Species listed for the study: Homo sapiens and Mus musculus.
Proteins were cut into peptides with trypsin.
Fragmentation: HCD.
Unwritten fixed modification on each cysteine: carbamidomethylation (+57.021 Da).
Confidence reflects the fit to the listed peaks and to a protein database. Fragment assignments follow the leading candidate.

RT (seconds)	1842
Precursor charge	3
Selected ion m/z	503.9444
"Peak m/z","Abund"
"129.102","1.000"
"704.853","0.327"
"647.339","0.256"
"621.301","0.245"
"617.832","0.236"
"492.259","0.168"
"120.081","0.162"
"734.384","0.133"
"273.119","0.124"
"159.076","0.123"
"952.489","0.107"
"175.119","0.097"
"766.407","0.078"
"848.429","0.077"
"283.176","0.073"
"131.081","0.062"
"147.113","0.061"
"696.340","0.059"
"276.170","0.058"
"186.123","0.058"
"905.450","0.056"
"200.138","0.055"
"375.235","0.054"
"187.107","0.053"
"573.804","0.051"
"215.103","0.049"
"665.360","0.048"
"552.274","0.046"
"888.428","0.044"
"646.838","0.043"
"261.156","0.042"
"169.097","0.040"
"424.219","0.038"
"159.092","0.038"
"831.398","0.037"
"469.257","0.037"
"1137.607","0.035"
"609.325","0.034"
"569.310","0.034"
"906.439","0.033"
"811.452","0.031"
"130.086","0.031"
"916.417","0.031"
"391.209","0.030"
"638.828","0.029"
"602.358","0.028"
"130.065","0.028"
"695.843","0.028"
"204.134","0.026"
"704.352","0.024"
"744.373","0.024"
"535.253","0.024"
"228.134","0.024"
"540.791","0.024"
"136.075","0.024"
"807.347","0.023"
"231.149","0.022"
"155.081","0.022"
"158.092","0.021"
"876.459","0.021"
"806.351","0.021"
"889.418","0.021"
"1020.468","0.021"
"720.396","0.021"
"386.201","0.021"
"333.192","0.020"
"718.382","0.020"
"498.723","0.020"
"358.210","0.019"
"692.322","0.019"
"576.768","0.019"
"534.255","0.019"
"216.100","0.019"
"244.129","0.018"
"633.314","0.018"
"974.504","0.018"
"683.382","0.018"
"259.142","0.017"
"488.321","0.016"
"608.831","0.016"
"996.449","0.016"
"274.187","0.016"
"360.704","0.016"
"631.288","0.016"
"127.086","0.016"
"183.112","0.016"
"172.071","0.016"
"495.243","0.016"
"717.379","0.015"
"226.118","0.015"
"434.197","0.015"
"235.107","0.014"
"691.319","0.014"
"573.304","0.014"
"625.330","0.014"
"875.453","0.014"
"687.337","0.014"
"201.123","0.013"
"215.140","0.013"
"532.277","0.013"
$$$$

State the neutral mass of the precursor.
Using (m/z − 1.00728) × 3, the mass is 1508.811 Da.

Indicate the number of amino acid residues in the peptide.
Peptide length = 12 residues.

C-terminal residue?
The residue is lysine (K).

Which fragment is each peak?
{"147.11": "y1 +K", "261.16": "y2 +N", "131.08": "y2²⁺", "424.22": "y3 +Y", "552.27": "y4 +Q", "665.36": "y5 +I", "766.41": "y6 +T", "952.49": "y7 +W", "540.79": "y8²⁺ +K", "1137.61": "y9 +G", "569.31": "y9²⁺", "617.83": "y10²⁺ +P", "276.17": "b2 +FK", "129.10": "y1-H2O", "130.09": "y1-NH3", "244.13": "y2-NH3", "535.25": "y4-NH3", "532.28": "y8-NH3²⁺", "608.83": "y10-H2O²⁺", "609.33": "y10-NH3²⁺", "259.14": "b2-NH3", "283.18": "internal-KPG", "469.26": "internal-PGKW", "683.38": "internal-PGKWTI", "120.08": "F immonium", "136.08": "Y immonium", "159.09": "W immonium"}

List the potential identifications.
FKPGKWTIQYNK [very strong]

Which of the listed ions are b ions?
b2.